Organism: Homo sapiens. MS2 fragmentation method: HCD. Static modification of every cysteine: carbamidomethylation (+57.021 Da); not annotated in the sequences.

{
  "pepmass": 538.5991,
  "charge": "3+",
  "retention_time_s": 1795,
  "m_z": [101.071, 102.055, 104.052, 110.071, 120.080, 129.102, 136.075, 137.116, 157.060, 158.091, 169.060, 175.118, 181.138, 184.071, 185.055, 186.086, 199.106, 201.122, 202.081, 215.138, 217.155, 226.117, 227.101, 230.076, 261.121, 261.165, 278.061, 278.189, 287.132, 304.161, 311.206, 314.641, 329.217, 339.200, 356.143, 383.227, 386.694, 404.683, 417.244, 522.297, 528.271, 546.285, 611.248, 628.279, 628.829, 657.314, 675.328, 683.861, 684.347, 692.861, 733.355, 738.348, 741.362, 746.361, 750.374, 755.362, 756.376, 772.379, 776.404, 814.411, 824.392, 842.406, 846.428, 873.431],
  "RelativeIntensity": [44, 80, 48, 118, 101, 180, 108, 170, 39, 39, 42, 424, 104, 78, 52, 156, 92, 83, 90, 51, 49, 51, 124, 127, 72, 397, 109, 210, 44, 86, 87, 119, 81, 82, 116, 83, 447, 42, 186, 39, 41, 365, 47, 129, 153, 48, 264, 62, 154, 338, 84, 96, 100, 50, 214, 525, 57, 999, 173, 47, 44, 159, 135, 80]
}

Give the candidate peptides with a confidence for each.
1) NDQNRLTPEEIER 99%

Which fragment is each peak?
101.071: Imm-Q, 102.055: Imm-E, 158.091: y1-NH3, 175.118: y1, 199.106: internal TP, 202.081: a2, 215.138: internal LT, 227.101: internal PE, 230.076: b2, 287.132: y2-NH3, 304.161: y2, 314.641: b5^2+, 356.143: internal PEE, 386.694: y6^2+, 417.244: y3, 528.271: y4-H2O, 546.285: y4, 611.248: b5-NH3, 628.279: b5, 628.829: y10^2+, 657.314: y5-H2O, 675.328: y5, 683.861: y11-H2O^2+, 684.347: y11-NH3^2+, 692.861: y11^2+, 741.362: b6, 750.374: y12^2+, 755.362: y6-NH3, 772.379: y6, 814.411: a7, 824.392: b7-H2O, 842.406: b7, 873.431: y7

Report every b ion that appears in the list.
b2, b5, b6 and b7.

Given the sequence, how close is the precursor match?
Since the calculated m/z is 538.6008, the error works out to -3.1 ppm.

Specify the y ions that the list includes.
y1, y2, y3, y4, y5, y6, y7, y10, y11 and y12.